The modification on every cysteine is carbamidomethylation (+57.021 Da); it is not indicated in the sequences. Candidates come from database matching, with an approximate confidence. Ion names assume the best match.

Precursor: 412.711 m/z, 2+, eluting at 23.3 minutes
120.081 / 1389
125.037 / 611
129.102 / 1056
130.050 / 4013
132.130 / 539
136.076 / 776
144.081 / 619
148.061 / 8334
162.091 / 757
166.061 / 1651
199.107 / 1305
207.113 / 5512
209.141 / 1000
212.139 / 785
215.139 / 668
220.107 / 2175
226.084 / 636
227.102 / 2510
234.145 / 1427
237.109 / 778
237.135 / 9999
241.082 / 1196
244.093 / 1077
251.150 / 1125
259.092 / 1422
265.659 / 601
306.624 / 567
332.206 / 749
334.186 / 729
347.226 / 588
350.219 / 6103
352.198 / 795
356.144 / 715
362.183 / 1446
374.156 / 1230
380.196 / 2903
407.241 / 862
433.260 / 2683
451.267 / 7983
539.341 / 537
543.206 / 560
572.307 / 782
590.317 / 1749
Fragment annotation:
- 374.16: y3
- 237.14: b2
- 350.22: b3
- 451.27: b4
- 227.10: y2-H2O
- 356.14: y3-H2O
- 332.21: b3-H2O
- 433.26: b4-H2O
- 209.14: a2
- 334.19: internal HIT-H2O
- 352.20: internal HIT
Candidate sequences:
1. VHITEEP 40%
Precursor neutral mass: 823.407 Da

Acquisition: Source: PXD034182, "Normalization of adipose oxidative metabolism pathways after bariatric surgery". The sample was sourced from Homo sapiens. Sample conditions: material: subcutaneous abdominal adipose tissue; clinical group: morbid obesity; time: baseline (at surgery). Proteolytic enzyme: trypsin. For these measurements the instrument was Q Exactive HF and fragmentation was done by HCD.